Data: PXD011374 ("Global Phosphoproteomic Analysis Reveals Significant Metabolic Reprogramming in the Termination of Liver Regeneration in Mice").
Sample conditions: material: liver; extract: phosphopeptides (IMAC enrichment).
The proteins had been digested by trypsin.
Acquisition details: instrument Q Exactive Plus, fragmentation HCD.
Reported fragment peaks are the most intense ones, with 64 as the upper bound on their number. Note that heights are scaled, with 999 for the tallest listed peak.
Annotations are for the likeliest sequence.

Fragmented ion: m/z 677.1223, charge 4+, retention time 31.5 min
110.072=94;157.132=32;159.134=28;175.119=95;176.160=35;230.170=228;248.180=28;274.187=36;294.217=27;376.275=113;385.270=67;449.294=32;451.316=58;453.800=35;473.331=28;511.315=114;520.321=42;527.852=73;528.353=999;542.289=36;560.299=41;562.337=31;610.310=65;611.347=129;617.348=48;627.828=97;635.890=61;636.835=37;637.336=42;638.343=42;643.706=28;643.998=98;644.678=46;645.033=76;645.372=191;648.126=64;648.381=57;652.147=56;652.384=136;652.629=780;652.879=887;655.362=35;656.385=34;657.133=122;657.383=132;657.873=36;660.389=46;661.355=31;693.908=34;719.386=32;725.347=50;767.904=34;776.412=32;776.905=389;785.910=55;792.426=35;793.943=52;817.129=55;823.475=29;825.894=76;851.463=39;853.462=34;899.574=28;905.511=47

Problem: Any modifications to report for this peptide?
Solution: Modified: yes (a TMT 6/10/11-plex tag on the N-terminus, a TMT 6/10/11-plex tag on K1, phosphorylation on S3, a TMT 6/10/11-plex tag on K15 and a TMT 6/10/11-plex tag on K16).

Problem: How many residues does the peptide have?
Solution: The peptide has 16 residues.

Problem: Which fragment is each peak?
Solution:
m/z 110.07: imm H
m/z 230.17: intact tag
m/z 294.22: b1++
m/z 376.28: y1+
m/z 385.27: b3-H3PO4++
m/z 451.32: y4++
m/z 453.80: b4-H3PO4++
m/z 511.32: b5-H3PO4++
m/z 528.35: y6++
m/z 560.30: b5++
m/z 611.35: b7-H3PO4++
m/z 652.63: parent-H3PO4++++
m/z 652.88: parent-H3PO4++++ isotope
m/z 693.91: y9++
m/z 719.39: b9-H3PO4++
m/z 776.91: b10-H3PO4++
m/z 793.94: y11++
m/z 825.89: b10++
m/z 851.46: y12++

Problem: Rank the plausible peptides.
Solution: {"[+229.1629]-K[+229.1629]LS[+79.9663]HDAESEDPGPAK[+229.1629]K[+229.1629]": "99%"}

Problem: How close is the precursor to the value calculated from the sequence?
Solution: The theoretical value, m/z 677.1225, yields a relative error of -0.3 ppm.

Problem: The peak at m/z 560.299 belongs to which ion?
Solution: m/z: 560.299 | Ion: b5++ | Description: the first 5 residues (KLSHD), charge 2+

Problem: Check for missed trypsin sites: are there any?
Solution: Count: 2. Location: after K1 and K15.

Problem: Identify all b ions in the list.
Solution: b1, b5 and b10.